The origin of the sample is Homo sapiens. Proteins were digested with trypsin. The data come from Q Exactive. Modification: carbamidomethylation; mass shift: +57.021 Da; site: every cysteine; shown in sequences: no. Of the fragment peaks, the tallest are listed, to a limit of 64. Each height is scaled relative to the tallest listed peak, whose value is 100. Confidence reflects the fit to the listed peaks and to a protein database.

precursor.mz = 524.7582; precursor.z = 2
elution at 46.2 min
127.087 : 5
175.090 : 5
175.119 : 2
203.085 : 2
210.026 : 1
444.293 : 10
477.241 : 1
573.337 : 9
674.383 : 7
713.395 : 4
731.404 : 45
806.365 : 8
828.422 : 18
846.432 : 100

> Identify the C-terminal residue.
R (arginine).

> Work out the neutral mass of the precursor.
Applying (m/z − 1.00728) × 2 yields 1047.502 Da.

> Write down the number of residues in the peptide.
A total of 10 residues.

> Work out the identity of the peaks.
ion	m/z
y1 +R	175.12
y4 +GLV	444.29
y5 +E	573.34
y6 +T	674.38
y7 +G	731.40
y8 +D	846.43
b2 +AM	203.09
y7-H2O	713.40
y8-H2O	828.42
a2	175.09

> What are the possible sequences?
AMDGTEGLVR (0.99)